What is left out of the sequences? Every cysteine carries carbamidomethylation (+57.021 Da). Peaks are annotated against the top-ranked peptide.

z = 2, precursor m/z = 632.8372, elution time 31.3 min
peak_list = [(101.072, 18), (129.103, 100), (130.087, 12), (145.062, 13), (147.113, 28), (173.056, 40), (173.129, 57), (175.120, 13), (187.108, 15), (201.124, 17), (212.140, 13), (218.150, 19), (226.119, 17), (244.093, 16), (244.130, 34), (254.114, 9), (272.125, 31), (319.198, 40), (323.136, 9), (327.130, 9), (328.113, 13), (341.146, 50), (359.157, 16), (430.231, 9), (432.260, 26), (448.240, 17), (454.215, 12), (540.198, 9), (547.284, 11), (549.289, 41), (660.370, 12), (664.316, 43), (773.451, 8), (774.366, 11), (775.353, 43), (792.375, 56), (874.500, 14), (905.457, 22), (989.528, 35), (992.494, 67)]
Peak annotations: y1 175.12 | y4 432.26 | y5 547.28 | y6 660.37 | y7 773.45 | y8 874.50 | y9 989.53 | b2-CH4SO 212.14
Proposed peptides:
- M[Oxidation]KDTLIDSAVR (90%)
Mods: oxidation on M1 | Monoisotopic mass: 1263.6493 Da | Mass error: +8.3 ppm | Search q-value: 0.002 | Protein match: Adenine phosphoribosyltransferase (apt, A0AA87NUG6) | Protein positions: 1-11 | Measured neutral mass: 1263.660 Da
Further peaks fit a co-eluting peptide: DGVSIQDTETAK/2 at m/z 632.31, with y1 147.11 | b2 173.06 | y2 218.15 | b3 272.13 | y3 319.20 | b4 359.16 | y4 448.24 | y5 549.29 | y6 664.32 | y7 792.38 | y8 905.46 | y9 992.49

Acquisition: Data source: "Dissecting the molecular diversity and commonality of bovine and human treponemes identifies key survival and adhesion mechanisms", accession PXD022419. Recorded for this sample: organism: Treponema sp. T19; material: cell pellet. Digestion: trypsin. Note that the instrument was Q Exactive.